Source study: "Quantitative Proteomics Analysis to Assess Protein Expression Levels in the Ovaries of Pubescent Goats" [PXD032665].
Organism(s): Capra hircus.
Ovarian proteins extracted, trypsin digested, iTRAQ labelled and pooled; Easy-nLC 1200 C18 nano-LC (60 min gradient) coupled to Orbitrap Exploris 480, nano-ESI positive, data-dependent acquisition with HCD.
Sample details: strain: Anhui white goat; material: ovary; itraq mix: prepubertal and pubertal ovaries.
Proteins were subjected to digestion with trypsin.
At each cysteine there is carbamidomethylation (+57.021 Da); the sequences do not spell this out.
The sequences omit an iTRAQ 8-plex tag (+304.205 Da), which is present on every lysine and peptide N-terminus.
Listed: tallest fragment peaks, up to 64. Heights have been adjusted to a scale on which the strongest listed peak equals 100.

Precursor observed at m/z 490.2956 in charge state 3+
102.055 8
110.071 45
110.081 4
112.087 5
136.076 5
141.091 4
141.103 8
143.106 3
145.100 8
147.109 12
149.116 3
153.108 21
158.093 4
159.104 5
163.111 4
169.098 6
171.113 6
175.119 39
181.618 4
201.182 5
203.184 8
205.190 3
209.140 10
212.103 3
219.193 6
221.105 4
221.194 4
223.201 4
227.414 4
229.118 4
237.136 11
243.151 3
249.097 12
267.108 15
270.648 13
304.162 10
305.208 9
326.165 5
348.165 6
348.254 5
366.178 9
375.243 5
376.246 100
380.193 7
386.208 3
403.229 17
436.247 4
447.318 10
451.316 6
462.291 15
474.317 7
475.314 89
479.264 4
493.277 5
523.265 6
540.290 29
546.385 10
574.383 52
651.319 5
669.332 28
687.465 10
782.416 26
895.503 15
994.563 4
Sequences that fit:
* AVVLLEHVER [confident]
Chemical formula: C59[13C]7H113N18[15N]O18; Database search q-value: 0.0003; Precursor neutral mass: 1467.865 Da; Residues whose order the peaks leave open: none
Annotated peaks: y1 (175.12), y2 (304.16), y3 (403.23), y4 (540.29), y4^2+ (270.65), y5 (669.33), y6 (782.42), y7 (895.50), y8 (994.56), b1 (376.25), b2 (475.31), b3 (574.38), b4 (687.47), y1-NH3 (158.09), y3-NH3 (386.21), y4-NH3 (523.27), y5-H2O (651.32), y5-H2O^2+ (326.17), a1 (348.25), a2 (447.32), a3 (546.39), int(HV-CO) (209.14), int(VE) (229.12), int(HV) (237.14), int(EH-H2O) (249.10), int(EH) (267.11), int(EHV-H2O) (348.17), int(EHV) (366.18), int(LEH) (380.19), int(LEHV) (479.26), int(LLEH) (493.28), imm(E) (102.06), imm(H) (110.07), imm(R-NH3) (112.09)